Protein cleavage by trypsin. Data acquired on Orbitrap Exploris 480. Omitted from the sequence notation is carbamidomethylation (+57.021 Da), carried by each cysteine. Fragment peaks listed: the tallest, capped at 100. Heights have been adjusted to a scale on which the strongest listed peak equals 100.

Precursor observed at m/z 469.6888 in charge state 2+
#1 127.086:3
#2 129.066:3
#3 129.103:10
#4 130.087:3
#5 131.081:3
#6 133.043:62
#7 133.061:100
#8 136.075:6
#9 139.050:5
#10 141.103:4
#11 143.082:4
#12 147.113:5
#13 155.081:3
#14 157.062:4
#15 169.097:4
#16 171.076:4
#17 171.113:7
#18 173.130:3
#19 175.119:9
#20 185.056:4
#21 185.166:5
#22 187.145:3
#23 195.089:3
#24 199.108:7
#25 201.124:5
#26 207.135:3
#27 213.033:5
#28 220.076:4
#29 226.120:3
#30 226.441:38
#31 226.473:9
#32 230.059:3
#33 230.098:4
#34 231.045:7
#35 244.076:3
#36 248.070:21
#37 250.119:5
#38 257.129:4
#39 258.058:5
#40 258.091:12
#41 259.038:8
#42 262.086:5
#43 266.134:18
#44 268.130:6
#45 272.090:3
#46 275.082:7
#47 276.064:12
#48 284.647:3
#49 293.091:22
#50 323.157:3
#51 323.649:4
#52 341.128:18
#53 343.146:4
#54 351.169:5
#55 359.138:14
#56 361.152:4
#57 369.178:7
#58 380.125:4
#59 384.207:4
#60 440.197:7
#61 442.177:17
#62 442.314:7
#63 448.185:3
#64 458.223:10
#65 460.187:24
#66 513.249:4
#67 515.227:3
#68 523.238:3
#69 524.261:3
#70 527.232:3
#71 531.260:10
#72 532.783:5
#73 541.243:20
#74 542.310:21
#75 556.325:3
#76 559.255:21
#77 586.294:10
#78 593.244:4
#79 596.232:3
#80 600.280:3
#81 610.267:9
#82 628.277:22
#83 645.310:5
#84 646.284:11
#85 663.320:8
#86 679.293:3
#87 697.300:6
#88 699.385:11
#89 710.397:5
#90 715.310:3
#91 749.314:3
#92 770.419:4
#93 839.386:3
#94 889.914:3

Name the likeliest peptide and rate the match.
TPCTVSCN [0.99]

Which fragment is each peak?
133.043 is C(cam) immonium | 133.061 is y1 | 171.113 is a2 | 199.108 is b2 | 275.082 is y2-H2O | 276.064 is y2-NH3 | 293.091 is y2 | 341.128 is b3-H2O | 343.146 is int. CTV-H2O | 359.138 is b3 | 361.152 is int. CTV | 380.125 is y3 | 442.177 is b4-H2O | 448.185 is int. CTVS | 460.187 is b4 | 531.260 is a5 | 541.243 is b5-H2O | 559.255 is b5 | 628.277 is b6-H2O | 646.284 is b6

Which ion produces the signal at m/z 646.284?
The ion observed at m/z 646.284 is b6. It represents the first 6 residues (TPCTVS), charge 1+.

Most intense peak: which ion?
m/z 133.061 represents y1, namely the last residue (N), charge 1+.

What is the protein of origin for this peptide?
Fibrinogen beta chain (FGB, P02675), residues 225 to 232.

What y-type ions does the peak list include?
y1, y2 and y3.